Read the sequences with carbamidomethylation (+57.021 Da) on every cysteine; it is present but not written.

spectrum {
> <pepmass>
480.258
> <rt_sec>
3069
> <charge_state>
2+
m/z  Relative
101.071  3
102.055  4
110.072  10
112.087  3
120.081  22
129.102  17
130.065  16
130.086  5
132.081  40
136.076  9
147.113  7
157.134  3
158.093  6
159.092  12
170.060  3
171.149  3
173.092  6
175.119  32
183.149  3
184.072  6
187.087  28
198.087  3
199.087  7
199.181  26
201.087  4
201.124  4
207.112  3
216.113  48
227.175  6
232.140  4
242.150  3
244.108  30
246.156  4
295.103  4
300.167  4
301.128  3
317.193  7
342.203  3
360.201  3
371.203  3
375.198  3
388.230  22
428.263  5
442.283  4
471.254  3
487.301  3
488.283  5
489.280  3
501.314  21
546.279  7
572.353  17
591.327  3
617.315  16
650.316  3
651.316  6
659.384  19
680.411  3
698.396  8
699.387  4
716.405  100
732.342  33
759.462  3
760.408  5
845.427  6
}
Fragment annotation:
* 175.119 = y1 +R
* 246.156 = y2 +A
* 317.193 = y3 +A
* 388.230 = y4 +A
* 501.314 = y5 +L
* 572.353 = y6 +A
* 659.384 = y7 +S
* 716.405 = y8 +G
* 244.108 = b2 +GW
* 301.128 = b3 +G
* 158.093 = y1-NH3
* 300.167 = y3-NH3
* 371.203 = y4-NH3
* 698.396 = y8-H2O
* 216.113 = a2
* 471.254 = prec-H2O++
* 112.087 = imm. R-NH3
* 159.092 = imm. W
Peptide: GWGSALAAAR 0.99
Molecular formula: C42H66N14O12
Matched intensity: 48%
Source protein: Ceramide synthase 1 (CERS1, P27544)
Order taken from the database: G1-W2

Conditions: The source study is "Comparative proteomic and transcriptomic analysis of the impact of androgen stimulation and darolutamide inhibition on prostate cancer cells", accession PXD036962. The analysed material came from Homo sapiens. VCaP cells lysed in 5% SDS, trypsin digestion (S-trap), high-pH reverse phase fractionation into 6 fractions, 2 h nanoLC-MS/MS on Q Exactive Plus, label-free quantification with MaxQuant. Sample conditions: strain: VCaP; material: prostate cancer cell line. Proteins were cut into peptides with trypsin. MS instrument: Q Exactive Plus | fragmentation: HCD.